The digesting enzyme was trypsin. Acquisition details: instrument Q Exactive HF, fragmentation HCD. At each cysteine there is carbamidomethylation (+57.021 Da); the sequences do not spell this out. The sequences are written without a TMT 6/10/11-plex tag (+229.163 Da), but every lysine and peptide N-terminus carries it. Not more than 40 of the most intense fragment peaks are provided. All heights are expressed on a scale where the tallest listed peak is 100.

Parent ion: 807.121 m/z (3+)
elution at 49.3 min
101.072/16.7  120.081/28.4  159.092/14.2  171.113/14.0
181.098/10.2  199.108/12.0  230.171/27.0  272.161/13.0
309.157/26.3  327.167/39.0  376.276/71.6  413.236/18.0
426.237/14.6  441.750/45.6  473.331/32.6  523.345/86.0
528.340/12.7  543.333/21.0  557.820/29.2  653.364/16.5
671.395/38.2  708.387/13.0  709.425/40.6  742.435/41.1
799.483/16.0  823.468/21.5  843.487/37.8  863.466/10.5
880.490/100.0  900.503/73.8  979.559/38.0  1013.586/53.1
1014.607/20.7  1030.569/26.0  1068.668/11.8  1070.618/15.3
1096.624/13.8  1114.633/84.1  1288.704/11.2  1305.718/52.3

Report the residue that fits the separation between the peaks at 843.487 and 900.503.
Observed 57.016, residue mass 57.021, matched to glycine (G).

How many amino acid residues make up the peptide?
The peptide has 18 residues.

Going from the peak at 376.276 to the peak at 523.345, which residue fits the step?
The distance between the peaks is 147.069, which fits the residue mass of phenylalanine (F), 147.068.

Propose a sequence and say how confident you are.
ELAQATGLTPTQVGNWFK (0.99)

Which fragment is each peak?
ion	m/z
imm(Q)	101.072
imm(F)	120.081
imm(W)	159.092
int GL	171.113
int TP-H2O	181.098
int TP	199.108
intact tag	230.171
int TGL	272.161
int PTQ-H2O	309.157
int PTQ	327.167
y1	376.276
int PTQV	426.237
y2	523.345
b3	543.333
y9²⁺	653.364
b4	671.395
y3	709.425
b5	742.435
y4	823.468
b6	843.487
y5-NH3	863.466
y5	880.490
b7	900.503
y6	979.559
b8	1013.586
b9-H2O	1096.624
b9	1114.633
y9-NH3	1288.704
y9	1305.718